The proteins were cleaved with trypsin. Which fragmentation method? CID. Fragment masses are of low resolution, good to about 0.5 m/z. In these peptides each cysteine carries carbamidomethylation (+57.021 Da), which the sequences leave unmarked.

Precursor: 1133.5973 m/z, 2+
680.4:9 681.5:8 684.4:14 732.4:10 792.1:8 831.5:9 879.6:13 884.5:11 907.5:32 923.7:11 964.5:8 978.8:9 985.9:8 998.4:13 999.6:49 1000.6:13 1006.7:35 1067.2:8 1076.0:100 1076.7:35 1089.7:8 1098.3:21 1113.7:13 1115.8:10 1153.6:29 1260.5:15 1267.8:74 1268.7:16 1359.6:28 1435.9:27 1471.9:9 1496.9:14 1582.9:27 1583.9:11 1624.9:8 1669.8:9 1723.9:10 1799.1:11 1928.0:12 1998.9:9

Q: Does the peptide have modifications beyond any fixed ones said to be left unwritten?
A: Yes, report a heavy SILAC label on R2 and a heavy SILAC label on K20.

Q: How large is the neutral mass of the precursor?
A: 2265.180 Da. Working: subtract the proton mass 1.00728 from the m/z, then multiply by 2.

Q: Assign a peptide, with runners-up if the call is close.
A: DR[Label:13C(6)15N(4)]EGIVQVVFNPAFSEEALK[Label:13C(6)15N(2)] (prob. 99%)

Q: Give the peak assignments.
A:
y6: 684.4
y7: 831.5
y9: 999.6
y10: 1113.7
y12: 1359.6
y16: 1799.1
y19²⁺: 1076.0
b6: 680.4
b8: 907.5
b9: 1006.7
b10: 1153.6
b11: 1267.8
b13: 1435.9
b14: 1582.9
b14²⁺: 792.1
b15: 1669.8
b17: 1928.0
b18: 1998.9
y8-H2O: 884.5
y19-H2O²⁺: 1067.2
a8: 879.6
y9 13C: 1000.6
b11 13C: 1268.7
b14 13C: 1583.9

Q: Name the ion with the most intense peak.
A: At m/z 1076.0 the ion is y19²⁺, which denotes the last 19 residues (REGIVQVVFNPAFSEEALK), charge 2+.

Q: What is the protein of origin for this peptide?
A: Aspartate--tRNA ligase (aspS, A6QHH2), residues 42 to 61.